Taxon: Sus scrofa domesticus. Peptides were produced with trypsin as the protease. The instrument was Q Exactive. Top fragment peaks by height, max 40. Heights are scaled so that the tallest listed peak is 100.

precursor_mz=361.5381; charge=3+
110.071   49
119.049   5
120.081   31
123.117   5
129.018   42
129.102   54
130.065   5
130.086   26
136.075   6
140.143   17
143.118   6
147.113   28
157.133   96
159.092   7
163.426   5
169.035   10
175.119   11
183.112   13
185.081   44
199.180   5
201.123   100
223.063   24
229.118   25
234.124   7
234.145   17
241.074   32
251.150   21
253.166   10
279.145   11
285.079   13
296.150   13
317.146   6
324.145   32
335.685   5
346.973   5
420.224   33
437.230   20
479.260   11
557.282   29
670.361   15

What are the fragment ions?
* 147.113 = y1
* 234.145 = y2
* 420.224 = y3
* 557.282 = y4
* 279.145 = y4^2
* 670.361 = y5
* 335.685 = y5^2
* 129.102 = y1-18
* 130.086 = y1-17
* 157.133 = a2
* 437.230 = internal-LHW
* 479.260 = internal-DLLH
* 110.071 = Imm-H
* 159.092 = Imm-W

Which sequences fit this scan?
AIDLLHWSK
Confidence: 0.99

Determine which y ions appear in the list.
y1, y2, y3, y4 and y5.

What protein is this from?
N-acetyllactosaminide beta-1,6-N-acetylglucosaminyl-transferase isoform C (A0A480L1P5), residues 283 to 291; number of other genes with the same peptide: 1.

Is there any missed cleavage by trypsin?
None.